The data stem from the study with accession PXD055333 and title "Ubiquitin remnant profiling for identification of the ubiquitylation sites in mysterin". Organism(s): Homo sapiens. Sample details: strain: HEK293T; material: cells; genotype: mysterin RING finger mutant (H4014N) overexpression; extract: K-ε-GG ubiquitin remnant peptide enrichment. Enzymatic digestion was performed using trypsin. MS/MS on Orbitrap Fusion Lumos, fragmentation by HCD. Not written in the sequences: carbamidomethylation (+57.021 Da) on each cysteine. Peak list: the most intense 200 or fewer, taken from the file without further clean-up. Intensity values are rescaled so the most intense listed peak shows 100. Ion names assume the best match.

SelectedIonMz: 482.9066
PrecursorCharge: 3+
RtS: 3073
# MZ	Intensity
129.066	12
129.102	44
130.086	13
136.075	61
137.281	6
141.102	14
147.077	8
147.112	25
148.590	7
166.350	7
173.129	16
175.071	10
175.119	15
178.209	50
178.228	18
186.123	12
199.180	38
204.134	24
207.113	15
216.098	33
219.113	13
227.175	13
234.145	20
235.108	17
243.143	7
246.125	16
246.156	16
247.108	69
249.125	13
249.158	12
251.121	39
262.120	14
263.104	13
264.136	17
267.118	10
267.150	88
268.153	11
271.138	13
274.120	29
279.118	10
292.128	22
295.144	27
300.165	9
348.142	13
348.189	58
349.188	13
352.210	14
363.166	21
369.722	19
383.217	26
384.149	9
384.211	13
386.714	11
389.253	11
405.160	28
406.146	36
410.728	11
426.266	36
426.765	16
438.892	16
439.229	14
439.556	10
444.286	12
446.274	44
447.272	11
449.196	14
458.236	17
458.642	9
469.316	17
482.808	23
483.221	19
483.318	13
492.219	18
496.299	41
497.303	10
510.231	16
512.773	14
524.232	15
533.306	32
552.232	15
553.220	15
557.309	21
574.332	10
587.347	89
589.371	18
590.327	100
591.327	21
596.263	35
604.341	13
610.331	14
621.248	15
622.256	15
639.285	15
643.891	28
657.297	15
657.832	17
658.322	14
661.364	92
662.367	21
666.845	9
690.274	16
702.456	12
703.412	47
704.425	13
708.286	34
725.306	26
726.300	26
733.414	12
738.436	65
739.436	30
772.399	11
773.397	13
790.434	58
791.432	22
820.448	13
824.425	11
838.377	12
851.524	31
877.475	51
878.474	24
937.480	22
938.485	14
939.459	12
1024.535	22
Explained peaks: 147.11 (y1), 234.15 (y2), 348.19 (y3), 590.33 (y4), 703.41 (y5), 352.21 (y5++), 790.43 (y6), 877.48 (y7), 1024.54 (y8), 512.77 (y8++), 292.13 (b2), 129.10 (y1-H2O), 130.09 (y1-NH3), 386.71 (y6-H2O++), 274.12 (b2-H2O), 405.16 (b3-H2O), 406.15 (b3-NH3), 552.23 (b4-H2O), 553.22 (b4-NH3), 726.30 (b6-H2O), 264.14 (a2), 557.31 (SLK[GG]N internal), 136.08 (imm Y), 591.33 (y4 M+1), 791.43 (y6 M+1), 878.47 (y7 M+1)
Peptide call: QYMFSSLK[GG]NSK - high, 99%
Matched intensity: 29%
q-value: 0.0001
Species: Homo sapiens
Observed mass: 1445.698 Da